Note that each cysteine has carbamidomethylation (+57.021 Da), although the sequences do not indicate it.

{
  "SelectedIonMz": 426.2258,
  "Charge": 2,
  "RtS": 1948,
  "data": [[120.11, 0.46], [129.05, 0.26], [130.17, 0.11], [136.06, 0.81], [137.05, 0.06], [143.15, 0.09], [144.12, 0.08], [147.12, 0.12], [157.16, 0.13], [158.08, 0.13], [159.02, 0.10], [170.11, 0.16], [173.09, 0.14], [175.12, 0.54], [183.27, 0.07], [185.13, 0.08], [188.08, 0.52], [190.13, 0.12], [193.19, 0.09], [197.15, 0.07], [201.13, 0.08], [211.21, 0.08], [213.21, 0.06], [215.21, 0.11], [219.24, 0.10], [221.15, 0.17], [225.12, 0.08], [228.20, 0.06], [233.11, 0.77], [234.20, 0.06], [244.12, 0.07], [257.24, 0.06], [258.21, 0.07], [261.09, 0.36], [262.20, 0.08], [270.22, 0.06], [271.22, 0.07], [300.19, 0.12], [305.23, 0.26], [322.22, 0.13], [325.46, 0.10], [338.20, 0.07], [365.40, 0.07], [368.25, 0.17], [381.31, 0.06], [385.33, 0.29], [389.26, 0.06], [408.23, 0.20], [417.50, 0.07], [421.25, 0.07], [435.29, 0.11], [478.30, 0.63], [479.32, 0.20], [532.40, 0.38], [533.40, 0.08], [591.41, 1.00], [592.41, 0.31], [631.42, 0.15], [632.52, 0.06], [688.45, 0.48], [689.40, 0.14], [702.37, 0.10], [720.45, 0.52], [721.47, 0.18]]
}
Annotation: 175.12 (y1), 322.22 (y2), 421.25 (y3), 478.30 (y4), 591.41 (y5), 720.45 (y6), 261.09 (b2), 157.16 (y1-18), 158.08 (y1-17), 702.37 (y6-18), 244.12 (b2-17), 233.11 (a2), 120.11 (imm(F)), 479.32 (y4 M+1), 592.41 (y5 M+1), 721.47 (y6 M+1)
Proposed peptide: MELGVFR
Confidence: 99%
Runners-up: none
PTMs: none; Matched intensity: 45%; Backbone bonds with an ion: 6 of 6; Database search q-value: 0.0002; From protein: Probable serine protease do-like (degP, P57322); Order not fixed by the main ion series: none

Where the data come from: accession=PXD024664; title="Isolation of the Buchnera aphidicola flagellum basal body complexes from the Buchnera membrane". The material is from Buchnera aphidicola str. APS (Acyrthosiphon pisum). Tests a procedure to isolate flagellum basal body complexes from the membrane of the aphid endosymbiont Buchnera aphidicola. Samples were taken at five successive purification steps (lysate, pH 10, first spin, third spin, final pellet) and analysed by proteomics to follow the enrichment of flagellum-related proteins. Experimental condition: strain: APS (symbiont of Acyrthosiphon pisum); material: Buchnera cells isolated from pea aphids; host: Acyrthosiphon pisum line LSR1, 4th instar. The protease here was trypsin. The instrument was Orbitrap Fusion. Fragment m/z values are accurate only to about 0.5.